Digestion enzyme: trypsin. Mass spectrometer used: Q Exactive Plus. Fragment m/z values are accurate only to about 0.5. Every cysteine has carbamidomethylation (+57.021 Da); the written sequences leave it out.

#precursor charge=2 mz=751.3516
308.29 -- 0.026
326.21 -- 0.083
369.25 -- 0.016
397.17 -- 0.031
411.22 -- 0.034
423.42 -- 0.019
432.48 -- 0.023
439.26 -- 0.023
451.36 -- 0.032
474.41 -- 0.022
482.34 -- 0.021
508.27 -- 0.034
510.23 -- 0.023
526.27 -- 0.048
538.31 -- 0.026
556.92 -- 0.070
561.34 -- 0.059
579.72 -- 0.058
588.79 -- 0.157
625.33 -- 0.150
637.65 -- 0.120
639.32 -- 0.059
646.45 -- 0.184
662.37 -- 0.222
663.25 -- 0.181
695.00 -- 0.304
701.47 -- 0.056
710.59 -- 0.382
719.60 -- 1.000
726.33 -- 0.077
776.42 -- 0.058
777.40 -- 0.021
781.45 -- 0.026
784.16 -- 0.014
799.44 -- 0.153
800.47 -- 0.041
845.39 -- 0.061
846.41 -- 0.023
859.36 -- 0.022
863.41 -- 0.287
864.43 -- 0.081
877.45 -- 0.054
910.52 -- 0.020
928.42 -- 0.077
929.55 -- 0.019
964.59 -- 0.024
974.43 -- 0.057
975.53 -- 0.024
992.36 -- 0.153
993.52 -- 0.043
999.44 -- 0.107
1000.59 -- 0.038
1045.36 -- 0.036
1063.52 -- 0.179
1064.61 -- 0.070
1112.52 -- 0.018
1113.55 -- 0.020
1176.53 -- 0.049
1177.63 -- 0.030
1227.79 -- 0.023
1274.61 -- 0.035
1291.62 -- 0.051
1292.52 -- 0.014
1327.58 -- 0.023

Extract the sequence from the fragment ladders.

The precursor m/z of 751.3516 at charge 2+ translates to a neutral mass of 1500.689 Da.

y series, reading in from the C-terminus, initial value water plus a proton (19.018):
y? 451.36: +432.34 = a gap, not read here
y? 538.31: +86.95 = S
y? 625.33: +87.02 = S
y? 726.33: +101.00 = T
y? 863.41: +137.08 = H
y? 992.36: +128.95 = E
y? 1063.52: +71.16 = A
y? 1176.53: +113.01 = L/I
y? 1291.62: +115.09 = D
From the last y ion up to MH+: 210.08 = a gap, perhaps L/I + P

The b series goes from the N-terminus, and its starting value is a proton (1.007):
b? 326.21: +325.20 = a gap, not read here
b? 439.26: +113.05 = L/I
b? 510.23: +70.97 = A
b? 639.32: +129.09 = E
b? 776.42: +137.10 = H
b? 877.45: +101.03 = T
b? 964.59: +87.14 = S
b? 1327.58: +362.99 = a gap, not read here
How far from the last b ion to MH+ minus water? 156.11 = R

Joining the ladders at b 1327.58 and y 451.36: 276.24 = a gap, perhaps E + F, or E + M(+15.99), or L/I + Y

Together the steps give (210.08 Da)DLAEHTSS(276.24 Da)R, with each open stretch written as its mass. L = Leu or Ile.

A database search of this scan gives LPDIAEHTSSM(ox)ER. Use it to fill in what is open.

210.08 = LP (calculated 210.137)
276.24 = M(ox)E (calculated 276.078)
Total: 1500.688 Da calculated, 1500.689 Da from the precursor.

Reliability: confident, 99%
Ion assignments:
308.29  b3-H2O
326.21  b3
411.22  a4
439.26  b4
451.36  y3
482.34  a5
510.23  b5
538.31  y4
588.79  y10++
625.33  y5
639.32  b6
646.45  y11++
695.00  y12++
726.33  y6
776.42  b7
777.40  b7 iso1
845.39  y7-H2O
863.41  y7
864.43  y7 iso1
877.45  b8
964.59  b9
974.43  y8-H2O
975.53  y8-H2O iso1
992.36  y8
993.52  y8 iso1
1063.52  y9
1064.61  y9 iso1
1176.53  y10
1177.63  y10 iso1
1274.61  y11-NH3
1291.62  y11
1292.52  y11 iso1
1327.58  b12